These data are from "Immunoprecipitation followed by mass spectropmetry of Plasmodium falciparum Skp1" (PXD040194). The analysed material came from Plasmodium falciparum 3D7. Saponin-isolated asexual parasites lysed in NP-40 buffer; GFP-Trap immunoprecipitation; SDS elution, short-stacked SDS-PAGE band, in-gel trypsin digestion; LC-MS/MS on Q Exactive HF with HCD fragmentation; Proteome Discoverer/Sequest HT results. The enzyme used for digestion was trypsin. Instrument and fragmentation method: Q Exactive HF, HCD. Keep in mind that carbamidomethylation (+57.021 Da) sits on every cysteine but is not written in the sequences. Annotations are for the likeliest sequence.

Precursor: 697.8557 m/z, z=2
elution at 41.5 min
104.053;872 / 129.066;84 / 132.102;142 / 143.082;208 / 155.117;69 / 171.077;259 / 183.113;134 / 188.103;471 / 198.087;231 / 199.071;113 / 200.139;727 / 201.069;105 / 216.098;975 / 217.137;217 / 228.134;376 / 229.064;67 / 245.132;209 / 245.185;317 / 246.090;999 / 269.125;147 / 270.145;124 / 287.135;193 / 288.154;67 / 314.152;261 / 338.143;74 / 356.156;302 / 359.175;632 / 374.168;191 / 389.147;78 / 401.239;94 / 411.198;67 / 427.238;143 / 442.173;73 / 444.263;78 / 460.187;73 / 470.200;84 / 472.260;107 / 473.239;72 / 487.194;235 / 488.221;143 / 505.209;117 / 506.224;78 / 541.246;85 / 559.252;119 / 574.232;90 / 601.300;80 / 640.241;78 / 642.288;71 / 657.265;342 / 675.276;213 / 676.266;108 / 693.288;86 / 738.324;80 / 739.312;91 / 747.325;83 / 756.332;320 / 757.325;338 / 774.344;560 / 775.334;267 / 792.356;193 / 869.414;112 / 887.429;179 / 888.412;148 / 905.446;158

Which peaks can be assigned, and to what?
* 132.102 = y1 +L
* 245.185 = y2 +I
* 216.098 = b2 +NT
* 287.135 = b3 +A
* 374.168 = b4 +S
* 505.209 = b5 +M
* 693.288 = b7 +ST
* 792.356 = b8 +V
* 905.446 = b9 +I
* 472.260 = y4-H2O
* 473.239 = y4-NH3
* 198.087 = b2-H2O
* 199.071 = b2-NH3
* 269.125 = b3-H2O
* 356.156 = b4-H2O
* 487.194 = b5-H2O
* 574.232 = b6-H2O
* 675.276 = b7-H2O
* 676.266 = b7-NH3
* 774.344 = b8-H2O
* 775.334 = b8-NH3
* 887.429 = b9-H2O
* 888.412 = b9-NH3
* 188.103 = a2
* 200.139 = int NI-CO
* 217.137 = int IM-CO
* 228.134 = int NI
* 245.132 = int IM
* 246.090 = int MN
* 270.145 = int STV-H2O
* 288.154 = int STV
* 359.175 = int IMN
* 401.239 = int STVI
* 104.053 = immonium M

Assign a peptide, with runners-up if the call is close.
NTASMSTVIMNIL, high, 99%